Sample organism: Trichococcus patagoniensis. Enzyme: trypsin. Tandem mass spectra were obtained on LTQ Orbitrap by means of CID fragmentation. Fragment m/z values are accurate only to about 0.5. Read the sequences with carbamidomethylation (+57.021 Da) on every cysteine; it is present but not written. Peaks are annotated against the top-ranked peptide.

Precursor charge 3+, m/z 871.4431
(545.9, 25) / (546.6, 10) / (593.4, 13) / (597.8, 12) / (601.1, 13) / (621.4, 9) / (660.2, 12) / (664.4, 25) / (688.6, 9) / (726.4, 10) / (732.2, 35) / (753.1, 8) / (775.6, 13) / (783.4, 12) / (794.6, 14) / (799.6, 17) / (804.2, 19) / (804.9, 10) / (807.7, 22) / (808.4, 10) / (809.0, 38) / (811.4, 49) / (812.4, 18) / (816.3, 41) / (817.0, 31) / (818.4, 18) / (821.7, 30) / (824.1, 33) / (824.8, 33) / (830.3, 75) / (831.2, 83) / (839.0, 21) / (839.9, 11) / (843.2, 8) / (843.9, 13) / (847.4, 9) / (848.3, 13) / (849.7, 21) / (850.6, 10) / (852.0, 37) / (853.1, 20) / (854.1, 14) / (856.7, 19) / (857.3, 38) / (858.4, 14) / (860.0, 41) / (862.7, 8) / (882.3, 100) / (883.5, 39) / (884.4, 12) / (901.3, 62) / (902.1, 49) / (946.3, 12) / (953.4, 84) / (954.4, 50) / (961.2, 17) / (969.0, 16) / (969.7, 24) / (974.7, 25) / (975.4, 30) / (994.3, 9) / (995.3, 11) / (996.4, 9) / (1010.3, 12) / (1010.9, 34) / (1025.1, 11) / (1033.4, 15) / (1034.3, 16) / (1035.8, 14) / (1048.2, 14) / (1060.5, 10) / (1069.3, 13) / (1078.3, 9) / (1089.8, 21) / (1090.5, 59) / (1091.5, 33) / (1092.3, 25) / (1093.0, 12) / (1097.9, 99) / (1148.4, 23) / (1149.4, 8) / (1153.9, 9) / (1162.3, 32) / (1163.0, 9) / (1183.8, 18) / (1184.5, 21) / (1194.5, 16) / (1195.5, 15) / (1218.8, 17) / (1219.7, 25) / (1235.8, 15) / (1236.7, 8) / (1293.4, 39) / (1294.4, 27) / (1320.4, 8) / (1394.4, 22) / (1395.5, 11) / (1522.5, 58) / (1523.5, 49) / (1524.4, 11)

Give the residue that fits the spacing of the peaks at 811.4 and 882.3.
The spacing of 70.9 matches alanine (A), whose residue mass is 71.0.

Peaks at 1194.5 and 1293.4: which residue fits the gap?
They sit 98.9 apart, and that matches valine (V) (residue mass 99.1).

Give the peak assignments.
593.4 (y5), 664.4 (y6 +A), 811.4 (y7 +F), 882.3 (y8 +A), 953.4 (y9 +A), 1090.5 (y10 +H), 545.9 (y10++), 660.2 (y12++ +TQ), 783.4 (y14++ +FV), 969.0 (y17++ +NRT), 1033.4 (y18++ +E), 1097.9 (y20++ +GA), 732.2 (y20+++), 1162.3 (y21++ +E), 1235.8 (y22++ +F), 824.1 (y22+++), 946.3 (b9), 1194.5 (b11 +TF), 597.8 (b11++), 1293.4 (b12 +V), 1394.4 (b13 +T), 1522.5 (b14 +Q), 830.3 (b15++ +H), 901.3 (b17++ +AA), 1010.9 (b19++ +FA), 1148.4 (b21++ +YL), 1219.7 (b23++ +AA), 812.4 (y7 isotope), 883.5 (y8 isotope), 954.4 (y9 isotope), 1091.5 (y10 isotope), 1195.5 (b11 isotope), 1294.4 (b12 isotope), 1395.5 (b13 isotope), 1523.5 (b14 isotope)

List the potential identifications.
AAFEGAENRTFVTQHAAFAYLAAR
Conf.: 0.99

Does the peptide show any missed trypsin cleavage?
The sequence shows 1: after R9.